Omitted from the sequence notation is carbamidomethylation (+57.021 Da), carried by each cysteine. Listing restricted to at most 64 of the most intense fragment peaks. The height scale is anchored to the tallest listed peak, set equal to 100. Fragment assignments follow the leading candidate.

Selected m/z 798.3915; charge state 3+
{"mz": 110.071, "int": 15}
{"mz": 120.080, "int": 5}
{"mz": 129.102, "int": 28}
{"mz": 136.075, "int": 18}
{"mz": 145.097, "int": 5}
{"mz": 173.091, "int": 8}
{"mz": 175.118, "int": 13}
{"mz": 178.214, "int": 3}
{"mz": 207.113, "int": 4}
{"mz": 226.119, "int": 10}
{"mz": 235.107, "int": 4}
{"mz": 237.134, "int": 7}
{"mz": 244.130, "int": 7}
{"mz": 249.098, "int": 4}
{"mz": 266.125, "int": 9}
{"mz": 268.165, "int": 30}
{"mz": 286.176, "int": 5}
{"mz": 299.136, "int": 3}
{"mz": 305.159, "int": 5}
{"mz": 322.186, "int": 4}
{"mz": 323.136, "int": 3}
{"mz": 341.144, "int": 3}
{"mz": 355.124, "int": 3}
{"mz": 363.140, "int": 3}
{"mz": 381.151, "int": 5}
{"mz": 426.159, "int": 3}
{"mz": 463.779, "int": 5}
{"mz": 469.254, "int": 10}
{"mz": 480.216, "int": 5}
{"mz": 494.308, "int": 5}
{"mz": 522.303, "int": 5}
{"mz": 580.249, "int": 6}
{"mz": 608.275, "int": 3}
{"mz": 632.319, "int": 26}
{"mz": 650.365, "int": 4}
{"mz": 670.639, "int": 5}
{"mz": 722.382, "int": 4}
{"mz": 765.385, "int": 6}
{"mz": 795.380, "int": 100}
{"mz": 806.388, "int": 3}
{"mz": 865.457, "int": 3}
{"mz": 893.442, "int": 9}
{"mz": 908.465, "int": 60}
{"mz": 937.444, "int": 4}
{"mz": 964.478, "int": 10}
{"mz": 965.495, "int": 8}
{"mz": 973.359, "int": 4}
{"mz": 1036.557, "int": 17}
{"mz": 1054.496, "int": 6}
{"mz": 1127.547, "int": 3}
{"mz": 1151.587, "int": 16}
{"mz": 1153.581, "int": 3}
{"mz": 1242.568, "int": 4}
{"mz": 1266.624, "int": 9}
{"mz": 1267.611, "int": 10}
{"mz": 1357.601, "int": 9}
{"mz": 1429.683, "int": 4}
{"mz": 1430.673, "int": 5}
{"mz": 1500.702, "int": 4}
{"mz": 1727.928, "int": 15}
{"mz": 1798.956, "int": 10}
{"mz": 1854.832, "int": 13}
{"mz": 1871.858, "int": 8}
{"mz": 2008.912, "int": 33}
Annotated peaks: 110.071 immonium H, 120.080 immonium F, 136.075 immonium Y, 145.097 a2, 173.091 b2, 175.118 y1, 207.113 int. AY-CO, 235.107 int. AY, 237.134 int. VH, 244.130 int. DK, 266.125 int. HQ, 268.165 b3-H2O, 286.176 b3, 305.159 y2-NH3, 322.186 y2, 381.151 int. HQD, 469.254 y3, 480.216 int. VHQD, 494.308 a5, 522.303 b5, 632.319 y4, 650.365 b6, 765.385 b7, 795.380 y5, 893.442 b8, 908.465 y6, 964.478 b9, 1036.557 y7, 1054.496 y16++, 1127.547 b10, 1151.587 y8, 1242.568 b11, 1266.624 y9, 1357.601 b12, 1429.683 y10, 1500.702 y11, 1854.832 y14-NH3, 1871.858 y14, 2008.912 y15
Best hit: ATIVHQDQAYDDKIYYFFR (near certain, 99%)
Mods: none
Elemental formula: C112H157N27O32
Mass error: +1.6 ppm
Share of listed intensity explained: 77%
Backbone bonds with an ion: 17 of 18
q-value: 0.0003
Neutral mass: 2392.153 Da

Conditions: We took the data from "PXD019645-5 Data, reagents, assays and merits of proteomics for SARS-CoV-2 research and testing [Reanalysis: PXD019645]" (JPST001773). Digestion: trypsin. Recorded on Orbitrap Fusion Lumos.